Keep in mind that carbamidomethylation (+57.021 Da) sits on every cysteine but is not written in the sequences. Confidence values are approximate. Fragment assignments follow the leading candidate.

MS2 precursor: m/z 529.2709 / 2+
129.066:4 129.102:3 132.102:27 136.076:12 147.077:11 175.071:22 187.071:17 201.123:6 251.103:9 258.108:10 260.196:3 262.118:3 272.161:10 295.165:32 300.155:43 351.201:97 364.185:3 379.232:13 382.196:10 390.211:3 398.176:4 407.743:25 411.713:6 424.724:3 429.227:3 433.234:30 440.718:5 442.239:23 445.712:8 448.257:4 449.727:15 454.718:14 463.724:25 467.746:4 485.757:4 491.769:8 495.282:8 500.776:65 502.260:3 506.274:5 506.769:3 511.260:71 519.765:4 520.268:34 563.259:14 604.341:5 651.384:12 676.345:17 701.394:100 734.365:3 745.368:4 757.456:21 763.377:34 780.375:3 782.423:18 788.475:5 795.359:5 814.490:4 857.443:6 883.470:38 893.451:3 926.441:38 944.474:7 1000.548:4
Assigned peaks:
132.102,y1
136.076,immonium Y
147.077,a2
175.071,b2
201.123,int(IS)
251.103,int(SY)
258.108,b3-H2O
295.165,y2
364.185,y3-H2O
382.196,y3
433.234,y7-H2O^2
442.239,y7^2
454.718,b8-H2O^2
463.724,b8^2
485.757,y8^2
495.282,y4
520.268,parent-H2O^2
563.259,b5
651.384,y5
676.345,b6
745.368,b7-H2O
763.377,b7
782.423,y6
883.470,y7
926.441,b8
Interpretation: SSTMRISYL
Certainty: 0.99
Mods: none
Formula: C45H76N12O15S
Calculated mass: 1056.5274 Da
Explained intensity: 43%
Cleavages seen: 8 of 8

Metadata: Conditions of this sample: run type: standard. Tandem mass spectra were obtained by HCD. Sample: chemically synthesised peptides.